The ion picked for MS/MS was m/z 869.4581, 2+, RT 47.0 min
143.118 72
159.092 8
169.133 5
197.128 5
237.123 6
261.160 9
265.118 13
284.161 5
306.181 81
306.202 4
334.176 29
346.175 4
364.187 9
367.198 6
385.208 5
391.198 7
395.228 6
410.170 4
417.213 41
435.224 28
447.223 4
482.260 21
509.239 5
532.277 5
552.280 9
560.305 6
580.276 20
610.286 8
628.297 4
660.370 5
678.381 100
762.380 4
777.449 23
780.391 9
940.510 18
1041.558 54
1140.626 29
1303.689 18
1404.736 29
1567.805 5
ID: (cam)-LYTYVTYVPVSTFK
Assignment confidence: 85%
Could also be: other, 15%
Formula: C85H124N16O23 | Error: -0.5 ppm | Intensity explained: 89% | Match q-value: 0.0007 | From protein: Large ribosomal subunit protein eL31 (RpL31, Q9V597) | Organism: Drosophila melanogaster | Observed mass: 1736.902 Da | Order not shown by the fragments: P9-V10, T12-K14
Matched peaks:
y3 395.228
y4 482.260
y6 678.381
y7 777.449
y8 940.510
y9 1041.558
y10 1140.626
y11 1303.689
y12 1404.736
y13 1567.805
b2 334.176
b3 435.224
y6-18 660.370
b3-18 417.213
b4-18 580.276
b6-18 780.391
a1 143.118
a2 306.181
internal VP-28 169.133
internal VP 197.128
internal YT-28 237.123
internal YT 265.118
internal PVS 284.161
internal TYV-18 346.175
internal TYV 364.187
internal PVST 385.208
internal PVSTF 532.277

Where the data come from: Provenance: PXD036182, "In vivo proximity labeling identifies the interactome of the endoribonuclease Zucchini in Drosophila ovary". Source species: Drosophila melanogaster. Conditions of this sample: material: ovary; extract: streptavidin-enriched biotinylated peptides. Cleavage enzyme: trypsin. Fragmentation was carried out by HCD, with Orbitrap Eclipse as the instrument.